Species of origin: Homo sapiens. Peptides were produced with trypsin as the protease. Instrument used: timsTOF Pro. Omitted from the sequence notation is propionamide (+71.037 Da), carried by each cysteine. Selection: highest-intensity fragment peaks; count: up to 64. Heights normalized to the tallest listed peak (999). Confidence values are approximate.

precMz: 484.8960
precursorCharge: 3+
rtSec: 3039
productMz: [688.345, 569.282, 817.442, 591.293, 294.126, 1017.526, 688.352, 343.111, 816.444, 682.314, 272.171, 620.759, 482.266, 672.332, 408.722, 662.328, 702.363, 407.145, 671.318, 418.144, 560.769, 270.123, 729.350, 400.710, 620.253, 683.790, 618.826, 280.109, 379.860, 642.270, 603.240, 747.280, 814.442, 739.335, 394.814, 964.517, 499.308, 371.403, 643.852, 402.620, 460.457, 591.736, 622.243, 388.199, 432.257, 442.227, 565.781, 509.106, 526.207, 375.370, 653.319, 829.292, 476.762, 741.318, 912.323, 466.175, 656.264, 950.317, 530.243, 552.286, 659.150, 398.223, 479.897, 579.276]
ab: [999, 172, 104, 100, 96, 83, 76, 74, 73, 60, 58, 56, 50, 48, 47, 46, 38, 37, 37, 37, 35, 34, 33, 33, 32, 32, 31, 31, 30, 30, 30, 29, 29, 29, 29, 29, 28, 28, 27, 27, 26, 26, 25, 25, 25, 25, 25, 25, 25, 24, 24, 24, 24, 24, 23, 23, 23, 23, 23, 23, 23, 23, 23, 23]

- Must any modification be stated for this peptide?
  No, nothing to report.

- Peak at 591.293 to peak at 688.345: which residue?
  The spacing comes out at 97.052. That corresponds to proline (P), residue mass 97.053.

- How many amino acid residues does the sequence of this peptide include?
  Residues: 10.

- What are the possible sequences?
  {"EWCFKPCEIR": "99%"}

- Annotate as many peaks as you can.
  y5 688.35
y8²⁺ 569.28
y4 591.29
y6 816.44
y7²⁺ 482.27
y6²⁺ 408.72
y9²⁺ 662.33
y5-NH3 671.32
y8-NH3²⁺ 560.77
y8³⁺ 379.86
y9-H2O²⁺ 653.32